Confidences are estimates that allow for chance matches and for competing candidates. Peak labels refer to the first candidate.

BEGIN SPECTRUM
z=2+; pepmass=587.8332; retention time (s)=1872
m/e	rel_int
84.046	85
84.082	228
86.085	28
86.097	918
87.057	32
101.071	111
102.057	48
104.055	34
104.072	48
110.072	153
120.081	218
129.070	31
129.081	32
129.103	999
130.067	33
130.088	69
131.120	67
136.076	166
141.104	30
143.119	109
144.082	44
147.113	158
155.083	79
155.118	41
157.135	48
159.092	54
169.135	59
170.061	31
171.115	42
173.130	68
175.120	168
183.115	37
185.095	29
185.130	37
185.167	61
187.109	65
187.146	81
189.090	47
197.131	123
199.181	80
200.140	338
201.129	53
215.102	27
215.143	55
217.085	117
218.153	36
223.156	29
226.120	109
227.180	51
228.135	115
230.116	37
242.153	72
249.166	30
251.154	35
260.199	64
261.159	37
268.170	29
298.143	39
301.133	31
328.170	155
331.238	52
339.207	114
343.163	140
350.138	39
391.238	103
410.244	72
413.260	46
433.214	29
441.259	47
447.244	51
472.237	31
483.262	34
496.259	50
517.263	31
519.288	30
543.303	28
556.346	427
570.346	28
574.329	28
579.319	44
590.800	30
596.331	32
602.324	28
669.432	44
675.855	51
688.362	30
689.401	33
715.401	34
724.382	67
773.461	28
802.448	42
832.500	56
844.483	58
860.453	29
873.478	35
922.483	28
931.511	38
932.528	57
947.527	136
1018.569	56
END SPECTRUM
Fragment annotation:
* 147.11 = y1 +K
* 218.15 = y2 +A
* 331.24 = y3 +L
* 556.35 = y5 +PQ
* 669.43 = y6 +I
* 832.50 = y7 +Y
* 947.53 = y8 +D
* 1018.57 = y9 +A
* 228.14 = b2 +[Carbamidomethyl]-VA
* 343.16 = b3 +D
* 130.09 = y1-NH3
* 129.10 = a1
* 200.14 = a2
* 579.32 = precursor-NH3 2+
* 157.14 = int LA-CO
* 185.13 = int LA
* 226.12 = int PQ
* 242.15 = int QL
* 339.21 = int IPQ
* 350.14 = int ADY
* 410.24 = int PQLA
* 84.05 = immonium Q-NH3
* 84.08 = immonium K-NH3
* 86.10 = immonium L/I
* 101.07 = immonium Q
* 136.08 = immonium Y
Hits:
  [Carbamidomethyl]-VADYIPQLAK: 90%
Modifications: carbamidomethylation on the N-terminus; Formula: C54H87N13O16; Precursor error: +10.6 ppm; Bonds covered: 8 of 9; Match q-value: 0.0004; Source protein: Glutaminase kidney isoform, mitochondrial (GLS, O94925); Location: 246-255; Observed mass: 1173.652 Da; Stretches of unproven order: P6-Q7

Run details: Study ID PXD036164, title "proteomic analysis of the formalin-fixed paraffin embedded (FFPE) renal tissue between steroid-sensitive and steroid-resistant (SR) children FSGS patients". The sample material stems from Homo sapiens. enzyme=trypsin. Spectra were recorded on Q Exactive HF using HCD fragmentation.